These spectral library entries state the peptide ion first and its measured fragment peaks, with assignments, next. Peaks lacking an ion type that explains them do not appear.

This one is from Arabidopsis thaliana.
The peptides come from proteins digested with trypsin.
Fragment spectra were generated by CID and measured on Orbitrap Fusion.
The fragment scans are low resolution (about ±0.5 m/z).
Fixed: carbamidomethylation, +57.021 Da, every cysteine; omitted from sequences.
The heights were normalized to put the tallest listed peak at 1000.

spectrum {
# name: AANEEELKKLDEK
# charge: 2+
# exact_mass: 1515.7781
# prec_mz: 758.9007
M/Z	Rel. Int.	Ion
276.04	498	y2
504.15	896	y4
632.48	743	y5
739.25	447	b7-H2O
749.86	308	parent-H2O 2+
750.88	1000	parent-NH3 2+
1126.35	155	b10
1241.62	220	b11
}
Certainty: 95%

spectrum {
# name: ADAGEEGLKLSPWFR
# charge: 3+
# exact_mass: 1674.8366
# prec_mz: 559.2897
M/Z	Rel. Int.	Ion
186.98	75	b2
258.07	51	b3
444.27	36	b5
508.37	42	y3
536.24	188	b11 2+
552.31	176	y9 2+
605.37	296	y4
606.45	114	y4 iso1
616.85	85	y10 2+
692.42	92	y5
709.95	349	y12 2+
743.41	81	b8
745.51	1000	y13 2+
802.91	113	y14 2+
805.50	47	y6
}
Certainty: 99%

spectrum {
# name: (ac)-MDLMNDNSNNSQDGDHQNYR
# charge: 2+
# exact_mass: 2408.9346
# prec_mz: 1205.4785
M/Z	Rel. Int.	Ion
452.28	213	y3
580.32	211	y4
717.40	905	y5
768.26	301	y13 2+
848.26	170	a7
871.35	200	y7-H2O
889.42	985	y7
890.34	429	y7 iso1
1004.49	445	y8
1061.48	1000	y18 2+
1173.54	192	b10-H2O
1219.68	199	y10
1333.71	209	y11
1860.82	217	y16-NH3
}
Certainty: 99%